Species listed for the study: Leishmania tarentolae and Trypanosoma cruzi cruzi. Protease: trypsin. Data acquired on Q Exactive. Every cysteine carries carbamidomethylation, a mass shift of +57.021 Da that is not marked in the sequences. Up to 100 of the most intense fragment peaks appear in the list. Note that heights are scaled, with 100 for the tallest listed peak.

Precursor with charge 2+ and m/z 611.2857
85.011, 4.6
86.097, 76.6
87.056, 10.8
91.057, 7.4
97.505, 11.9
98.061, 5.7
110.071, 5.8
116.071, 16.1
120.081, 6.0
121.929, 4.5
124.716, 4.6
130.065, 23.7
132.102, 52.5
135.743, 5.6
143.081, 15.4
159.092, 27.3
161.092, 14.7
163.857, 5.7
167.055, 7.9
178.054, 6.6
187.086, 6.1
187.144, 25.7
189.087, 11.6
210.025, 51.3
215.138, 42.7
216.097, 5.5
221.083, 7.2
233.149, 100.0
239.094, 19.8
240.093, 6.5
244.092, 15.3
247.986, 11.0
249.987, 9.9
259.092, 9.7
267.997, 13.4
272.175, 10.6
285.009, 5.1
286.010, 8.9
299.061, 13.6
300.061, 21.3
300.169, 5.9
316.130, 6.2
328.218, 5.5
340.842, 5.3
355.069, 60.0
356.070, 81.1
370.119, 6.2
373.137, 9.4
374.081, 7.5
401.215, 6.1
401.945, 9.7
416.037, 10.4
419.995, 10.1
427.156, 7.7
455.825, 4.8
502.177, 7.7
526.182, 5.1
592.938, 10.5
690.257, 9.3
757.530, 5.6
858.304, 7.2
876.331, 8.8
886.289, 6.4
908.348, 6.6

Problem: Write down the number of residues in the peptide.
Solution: Its length is 10 residues.

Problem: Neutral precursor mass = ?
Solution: Multiplying (m/z − 1.00728) by 2 gives a neutral mass of 1220.557 Da.

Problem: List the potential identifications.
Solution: STNEEEWLTL
Conf.: almost certain

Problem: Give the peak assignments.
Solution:
- 86.097: imm. L/I
- 87.056: imm. N
- 132.102: y1
- 159.092: imm. W
- 161.092: a2
- 189.087: b2
- 215.138: y2-18
- 233.149: y2
- 373.137: int(NEE)
- 401.215: int(WLT)
- 502.177: int(NEEE)
- 690.257: b6
- 876.331: b7

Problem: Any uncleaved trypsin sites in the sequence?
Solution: None.

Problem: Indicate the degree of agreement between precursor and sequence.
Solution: Error +0.6 ppm vs. calculated m/z 611.2853.

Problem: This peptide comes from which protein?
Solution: Uncharacterized protein (ECC02_000001, A0A7J6YJP9, Trypanosoma cruzi), residues 472 to 481 (shared; other genes: 3).